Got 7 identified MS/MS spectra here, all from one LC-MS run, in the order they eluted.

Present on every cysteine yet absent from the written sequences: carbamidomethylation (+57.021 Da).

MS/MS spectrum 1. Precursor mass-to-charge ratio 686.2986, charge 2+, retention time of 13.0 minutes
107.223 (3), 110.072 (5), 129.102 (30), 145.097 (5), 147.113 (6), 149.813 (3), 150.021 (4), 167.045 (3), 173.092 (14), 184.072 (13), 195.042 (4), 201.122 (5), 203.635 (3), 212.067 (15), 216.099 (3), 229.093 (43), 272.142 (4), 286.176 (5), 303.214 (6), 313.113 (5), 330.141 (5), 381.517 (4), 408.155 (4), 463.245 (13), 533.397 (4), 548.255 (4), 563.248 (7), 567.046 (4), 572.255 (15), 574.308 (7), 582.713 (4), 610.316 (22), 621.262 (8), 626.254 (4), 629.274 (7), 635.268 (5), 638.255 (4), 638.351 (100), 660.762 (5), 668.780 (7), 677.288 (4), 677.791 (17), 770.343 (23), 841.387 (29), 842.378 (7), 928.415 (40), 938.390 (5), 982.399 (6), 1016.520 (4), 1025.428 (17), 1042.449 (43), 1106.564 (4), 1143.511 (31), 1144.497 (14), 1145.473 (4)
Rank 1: NNTNSACFCRK
Conf.: 0.99
Formula: C53H86N20O19S2
Mass error: +0.5 ppm
Matched intensity: 58%
Protein match: DNA cross-link repair 1A protein (DCLRE1A, Q6PJP8)
Organism: Homo sapiens
Peak assignments: y1-H2O 129.102, y1 147.113, b2-NH3 212.067, NT internal 216.099, b2 229.093, y2 303.214, b3-NH3 313.113, b3 330.141, y3 463.245, y9-H2O 2+ 563.248, y9 2+ 572.255, y4 610.316, y10 2+ 629.274, precursor-H2O 2+ 677.288, precursor-NH3 2+ 677.791, y5 770.343, y6 841.387, y7 928.415, y8-NH3 1025.428, y8 1042.449, y9 1143.511

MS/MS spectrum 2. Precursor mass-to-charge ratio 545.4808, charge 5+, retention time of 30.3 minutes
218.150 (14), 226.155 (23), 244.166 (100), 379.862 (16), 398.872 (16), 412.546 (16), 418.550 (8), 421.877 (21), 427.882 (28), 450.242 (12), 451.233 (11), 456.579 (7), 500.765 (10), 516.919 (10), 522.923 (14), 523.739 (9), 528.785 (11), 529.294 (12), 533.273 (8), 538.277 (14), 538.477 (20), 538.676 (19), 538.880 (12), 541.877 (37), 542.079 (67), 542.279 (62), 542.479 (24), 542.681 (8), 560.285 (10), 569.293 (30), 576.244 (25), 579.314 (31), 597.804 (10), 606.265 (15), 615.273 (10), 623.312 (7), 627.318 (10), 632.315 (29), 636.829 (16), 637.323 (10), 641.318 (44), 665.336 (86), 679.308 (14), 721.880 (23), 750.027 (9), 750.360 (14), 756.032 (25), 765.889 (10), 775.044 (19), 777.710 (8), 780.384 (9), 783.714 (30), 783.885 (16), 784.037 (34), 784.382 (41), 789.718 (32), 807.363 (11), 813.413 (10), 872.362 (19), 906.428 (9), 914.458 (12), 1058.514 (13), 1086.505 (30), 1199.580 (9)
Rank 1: ETRGATERVHGSLGDTPRSEETLPK
Conf.: 0.99
Formula: C112H187N37O42
Mass error: +1.5 ppm
Matched intensity: 58%
Protein match: Histone-lysine N-methyltransferase EHMT2 (EHMT2, Q96KQ7)
Organism: Homo sapiens
Peak assignments: y2-H2O 226.155, y2 244.166, b10 3+ 379.862, b11 3+ 398.872, b12 3+ 427.882, b8 2+ 451.233, b9 2+ 500.765, b15 3+ 522.923, y9 2+ 528.785, precursor-H2O 5+ 541.877, precursor-NH3 5+ 542.079, precursor-NH3 5+ isotope 542.279, precursor-NH3 5+ 2nd isotope 542.479, precursor-NH3 5+ 3rd isotope 542.681, b10-H2O 2+ 560.285, b10 2+ 569.293, y10 2+ 579.314, b11 2+ 597.804, b12-H2O 2+ 632.315, y11 2+ 636.829, b12 2+ 641.318, y12 2+ 665.336, y13 2+ 721.880, b21 3+ 756.032, b15 2+ 783.885, b22 3+ 789.718

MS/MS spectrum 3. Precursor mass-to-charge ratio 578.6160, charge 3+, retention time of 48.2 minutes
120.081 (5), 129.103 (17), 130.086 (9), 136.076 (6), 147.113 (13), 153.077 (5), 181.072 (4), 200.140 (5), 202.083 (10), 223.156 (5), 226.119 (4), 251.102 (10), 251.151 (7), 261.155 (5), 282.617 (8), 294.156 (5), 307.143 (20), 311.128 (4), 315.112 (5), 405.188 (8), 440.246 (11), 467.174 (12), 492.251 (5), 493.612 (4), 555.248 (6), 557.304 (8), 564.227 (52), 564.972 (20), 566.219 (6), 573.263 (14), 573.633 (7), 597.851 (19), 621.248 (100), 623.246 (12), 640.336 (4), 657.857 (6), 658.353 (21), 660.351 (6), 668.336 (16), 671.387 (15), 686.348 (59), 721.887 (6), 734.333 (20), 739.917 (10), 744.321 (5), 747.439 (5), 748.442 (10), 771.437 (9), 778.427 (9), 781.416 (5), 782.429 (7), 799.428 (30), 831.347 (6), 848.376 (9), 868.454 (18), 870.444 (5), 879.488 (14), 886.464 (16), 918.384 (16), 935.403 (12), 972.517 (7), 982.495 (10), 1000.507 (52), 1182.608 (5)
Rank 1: EERASLLSNLGPCCK
Conf.: 0.99
Formula: C70H120N22O25S2
Mass error: +1.5 ppm
Matched intensity: 69%
Protein match: Zinc finger CCCH domain-containing protein 13 (ZC3H13, Q5T200)
Organism: Homo sapiens
Peak assignments: y1-H2O 129.103, y1-NH3 130.086, y1 147.113, SN internal 202.083, y4 2+ 282.617, y2 307.143, y5 2+ 311.128, GPC internal 315.112, y3 467.174, b5-H2O 555.248, b10 2+ 557.304, y4 564.227, b5 573.263, y5 621.248, a6 658.353, b6-H2O 668.336, b6 686.348, y6 734.333, a7 771.437, b7-H2O 781.416, b7 799.428, y7-NH3 831.347, y7 848.376, b8-H2O 868.454, b8 886.464, y8-NH3 918.384, y8 935.403, a9 972.517, b9-H2O 982.495, b9 1000.507

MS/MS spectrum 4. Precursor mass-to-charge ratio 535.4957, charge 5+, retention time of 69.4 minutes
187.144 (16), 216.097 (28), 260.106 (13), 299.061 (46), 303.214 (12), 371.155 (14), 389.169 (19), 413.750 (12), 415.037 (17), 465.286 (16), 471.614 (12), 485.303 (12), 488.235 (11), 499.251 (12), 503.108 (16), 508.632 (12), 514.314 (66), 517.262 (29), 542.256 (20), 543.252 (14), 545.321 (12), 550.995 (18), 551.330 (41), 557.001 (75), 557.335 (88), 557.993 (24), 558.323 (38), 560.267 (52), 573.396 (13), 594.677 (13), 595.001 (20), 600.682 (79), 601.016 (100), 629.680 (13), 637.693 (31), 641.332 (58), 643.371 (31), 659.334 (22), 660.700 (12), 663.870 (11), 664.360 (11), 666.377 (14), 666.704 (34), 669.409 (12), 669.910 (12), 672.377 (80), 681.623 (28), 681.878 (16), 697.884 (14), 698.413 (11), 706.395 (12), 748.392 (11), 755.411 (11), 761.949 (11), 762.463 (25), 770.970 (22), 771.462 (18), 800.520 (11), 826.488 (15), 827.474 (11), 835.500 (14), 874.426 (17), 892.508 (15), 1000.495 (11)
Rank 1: [Carbamyl]-KTESAVSQMQSVIELGRVIRDRK
Conf.: 0.90
Formula: C111H197N37O37S
Mass error: +1.1 ppm
Matched intensity: 51%
Protein match: Isoleucine--tRNA ligase, cytoplasmic (IARS1, P41252)
Organism: Homo sapiens
Peak assignments: y2 303.214, TESA internal 389.169, y12 3+ 485.303, y13 3+ 514.314, b5-H2O 542.256, y14 3+ 557.001, y14 3+ isotope 557.335, b5 560.267, y15 3+ 600.682, y15 3+ isotope 601.016, b6-H2O 641.332, y16 3+ 643.371, b6 659.334, y5-H2O 669.409, y17 3+ 672.377, y13-NH3 2+ 762.463, y13 2+ 770.970, y14-NH3 2+ 826.488, b8 874.426

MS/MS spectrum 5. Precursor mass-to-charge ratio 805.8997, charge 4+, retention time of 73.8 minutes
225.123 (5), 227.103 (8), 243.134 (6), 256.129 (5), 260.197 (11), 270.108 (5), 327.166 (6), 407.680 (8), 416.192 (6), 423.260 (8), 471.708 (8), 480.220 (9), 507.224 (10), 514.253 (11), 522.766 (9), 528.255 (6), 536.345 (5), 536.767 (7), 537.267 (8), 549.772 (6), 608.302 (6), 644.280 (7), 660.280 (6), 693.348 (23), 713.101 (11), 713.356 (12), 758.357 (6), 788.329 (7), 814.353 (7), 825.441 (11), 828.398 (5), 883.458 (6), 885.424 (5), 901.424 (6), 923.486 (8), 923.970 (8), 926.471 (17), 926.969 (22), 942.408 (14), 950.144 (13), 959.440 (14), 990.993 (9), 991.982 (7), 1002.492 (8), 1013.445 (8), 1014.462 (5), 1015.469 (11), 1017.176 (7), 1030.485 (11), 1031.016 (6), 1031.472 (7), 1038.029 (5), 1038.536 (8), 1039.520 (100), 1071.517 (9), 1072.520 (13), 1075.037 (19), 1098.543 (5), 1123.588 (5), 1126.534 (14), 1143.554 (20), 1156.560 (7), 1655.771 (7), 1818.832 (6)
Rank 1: [Carbamyl]-KQERMDQIAPESDYSLRAYCSILYLK
Conf.: 0.90
Formula: C140H222N38O45S2
Mass error: +0.1 ppm
Matched intensity: 58%
Protein match: MORC family CW-type zinc finger protein 3 (MORC3, Q14149)
Organism: Homo sapiens
Peak assignments: PE internal 227.103, y2 260.197, b6-NH3 2+ 407.680, b6 2+ 416.192, y3 423.260, b7-NH3 2+ 471.708, b7 2+ 480.220, b8-NH3 2+ 528.255, y4 536.345, b8 2+ 536.767, b8 2+ isotope 537.267, y17 3+ 693.348, b6-NH3 814.353, y13 2+ 825.441, y15 2+ 926.471, y15 2+ isotope 926.969, b7-NH3 942.408, b7 959.440, y16 2+ 990.993, y25 3+ 1017.176, y17-NH3 2+ 1031.016, y17 2+ 1039.520, b8 1072.520, y18 2+ 1075.037, b9-NH3 1126.534, b9 1143.554

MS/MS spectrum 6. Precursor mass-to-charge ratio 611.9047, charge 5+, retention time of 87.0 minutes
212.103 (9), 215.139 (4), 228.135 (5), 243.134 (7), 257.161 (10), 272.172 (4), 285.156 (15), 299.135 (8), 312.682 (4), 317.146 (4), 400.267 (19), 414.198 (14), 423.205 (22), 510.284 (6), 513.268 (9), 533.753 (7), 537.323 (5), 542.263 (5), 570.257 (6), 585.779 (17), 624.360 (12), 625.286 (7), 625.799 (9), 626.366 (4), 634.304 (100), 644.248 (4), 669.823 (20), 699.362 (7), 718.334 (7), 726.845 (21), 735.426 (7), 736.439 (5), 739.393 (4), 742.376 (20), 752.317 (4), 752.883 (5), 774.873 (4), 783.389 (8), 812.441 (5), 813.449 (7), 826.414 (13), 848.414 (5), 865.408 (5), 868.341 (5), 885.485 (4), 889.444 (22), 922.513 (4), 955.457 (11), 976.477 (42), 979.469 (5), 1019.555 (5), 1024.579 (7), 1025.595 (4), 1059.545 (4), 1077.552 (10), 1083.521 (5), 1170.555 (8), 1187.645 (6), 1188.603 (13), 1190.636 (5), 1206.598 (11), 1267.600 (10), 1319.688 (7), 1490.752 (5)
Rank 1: [Carbamyl]-GAIEVLIREYSSELNAPSQESDSHPRK
Conf.: 0.90
Formula: C129H207N39O47
Mass error: -4.4 ppm
Matched intensity: 63%
Protein match: RNA-binding protein 25 (RBM25, P49756)
Organism: Homo sapiens
Peak assignments: IE-CO internal 215.139, LN internal 228.135, IE internal 243.134, a3 257.161, b3 285.156, y5 2+ 312.682, y3 400.267, b4 414.198, y11 3+ 423.205, b5 513.268, y9-NH3 2+ 533.753, y4 537.323, y9 2+ 542.263, y10 2+ 585.779, y5 624.360, y11-NH3 2+ 625.799, y11 2+ 634.304, PSQESD internal 644.248, y12 2+ 669.823, y13-NH3 2+ 718.334, y13 2+ 726.845, y6 739.393, y14-NH3 2+ 774.873, y14 2+ 783.389, y7 826.414, y22 3+ 848.414, y8 955.457, b9 1024.579, y9 1083.521, y10 1170.555, b10 1187.645, y21-H2O 2+ 1206.598, y11 1267.600, b13 1490.752

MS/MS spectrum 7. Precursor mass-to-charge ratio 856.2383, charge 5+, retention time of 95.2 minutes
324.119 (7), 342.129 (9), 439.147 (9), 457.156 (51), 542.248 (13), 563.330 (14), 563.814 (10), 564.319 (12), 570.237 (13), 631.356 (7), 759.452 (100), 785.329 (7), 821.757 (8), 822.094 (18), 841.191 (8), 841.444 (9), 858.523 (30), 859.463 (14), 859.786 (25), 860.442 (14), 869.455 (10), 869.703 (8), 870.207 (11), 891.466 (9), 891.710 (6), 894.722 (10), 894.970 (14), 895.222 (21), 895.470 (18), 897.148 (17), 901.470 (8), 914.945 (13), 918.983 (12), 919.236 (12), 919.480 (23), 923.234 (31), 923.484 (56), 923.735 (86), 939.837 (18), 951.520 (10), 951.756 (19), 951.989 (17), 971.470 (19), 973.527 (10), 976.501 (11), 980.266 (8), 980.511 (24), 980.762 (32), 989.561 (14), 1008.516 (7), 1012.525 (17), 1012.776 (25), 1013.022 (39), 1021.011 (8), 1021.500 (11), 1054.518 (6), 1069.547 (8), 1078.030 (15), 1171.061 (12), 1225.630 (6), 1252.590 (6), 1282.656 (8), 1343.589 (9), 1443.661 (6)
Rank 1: ETEDINTLRECVQILFNSRYAEALGLDHMVPVPYRK
Conf.: 0.90
Formula: C188H298N52O58S2
Mass error: +3.3 ppm
Matched intensity: 30%
Protein match: General transcription factor II-I repeat domain-containing protein 1 (GTF2IRD1, Q9UHL9)
Organism: Homo sapiens
Peak assignments: b3-H2O 342.129, b4-H2O 457.156, y4 563.330, y9 2+ 563.814, y9 2+ isotope 564.319, b5-H2O 570.237, y6 759.452, b7-H2O 785.329, y21 3+ 821.757, y21 3+ isotope 822.094, y7 858.523, y23 3+ 897.148, y24 3+ 939.837, y8 989.561, b9-H2O 1054.518, b11-H2O 1343.589

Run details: Organism: Homo sapiens. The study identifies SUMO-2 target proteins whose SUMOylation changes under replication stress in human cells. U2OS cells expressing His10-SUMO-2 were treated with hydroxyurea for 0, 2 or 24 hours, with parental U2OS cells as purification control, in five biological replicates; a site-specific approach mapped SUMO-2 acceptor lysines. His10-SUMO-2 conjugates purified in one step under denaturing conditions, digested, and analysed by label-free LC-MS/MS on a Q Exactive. Experimental condition: strain: U2OS; treatment: hydroxyurea; time: 24 h; extract: His10-SUMO-2 conjugate purification (denaturing). Enzyme: trypsin. Acquired with HCD fragmentation.